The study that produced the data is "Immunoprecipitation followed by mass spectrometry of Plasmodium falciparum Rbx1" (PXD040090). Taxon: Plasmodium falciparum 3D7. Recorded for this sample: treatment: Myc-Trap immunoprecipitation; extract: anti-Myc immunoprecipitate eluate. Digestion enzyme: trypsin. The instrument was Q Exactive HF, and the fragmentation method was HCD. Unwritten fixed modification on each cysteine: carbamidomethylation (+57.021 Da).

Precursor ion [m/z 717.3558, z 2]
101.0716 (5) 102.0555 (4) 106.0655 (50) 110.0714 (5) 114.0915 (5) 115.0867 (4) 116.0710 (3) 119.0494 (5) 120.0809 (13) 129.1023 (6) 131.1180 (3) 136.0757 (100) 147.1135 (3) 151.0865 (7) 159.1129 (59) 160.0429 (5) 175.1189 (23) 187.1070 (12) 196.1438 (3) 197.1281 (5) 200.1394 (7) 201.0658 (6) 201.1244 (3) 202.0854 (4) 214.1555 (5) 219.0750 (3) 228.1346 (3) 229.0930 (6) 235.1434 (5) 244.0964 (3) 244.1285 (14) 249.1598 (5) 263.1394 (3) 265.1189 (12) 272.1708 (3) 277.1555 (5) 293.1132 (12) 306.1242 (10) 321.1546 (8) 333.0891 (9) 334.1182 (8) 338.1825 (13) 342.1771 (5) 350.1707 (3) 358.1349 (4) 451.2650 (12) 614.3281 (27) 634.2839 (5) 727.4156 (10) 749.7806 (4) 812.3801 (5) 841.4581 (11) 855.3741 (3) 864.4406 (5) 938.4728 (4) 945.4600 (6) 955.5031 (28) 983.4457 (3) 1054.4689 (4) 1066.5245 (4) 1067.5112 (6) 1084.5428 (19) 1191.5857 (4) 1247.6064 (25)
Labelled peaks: y(1) = 175.1189 | y(2) = 338.1825 | y(3) = 451.2650 | y(4) = 614.3281 | y(5) = 727.4156 | y(6) = 841.4581 | y(7) = 955.5031 | y(8) = 1084.5428 | y(9) = 1247.6064 | b(2) = 187.1070 | b(3) = 350.1707 | b(8) = 983.4457 | y(2)-NH3 = 321.1546 | y(7)-NH3 = 938.4728 | y(8)-H2O = 1066.5245 | y(8)-NH3 = 1067.5112 | a(2) = 159.1129 | internal NI-CO = 200.1394 | internal NI = 228.1346 | internal NN = 229.0930 | internal VY-CO = 235.1434 | internal IY-CO = 249.1598 | internal VY = 263.1394 | internal YE-CO = 265.1189 | internal IY = 277.1555 | internal YE = 293.1132 | internal NNI = 342.1771 | internal ENN = 358.1349 | imm. E = 102.0555 | imm. Y = 136.0757
Putative peptide: SVYENNIYIYR
ID confidence: very strong, 99%
Other possibilities: none close
Chemical formula: C66H96N16O20 | Calculated monoisotopic mass: 1432.6987 Da | Error: -1.1 ppm | Intensity explained: 65% | Bond coverage: 9 of 10 | Protein match: Serine/threonine protein kinase VPS15, putative (PF3D7_0823000, Q8IB64) | Species: Plasmodium falciparum | Measured neutral mass: 1432.697 Da | Residues the ladder does not order: S1-V2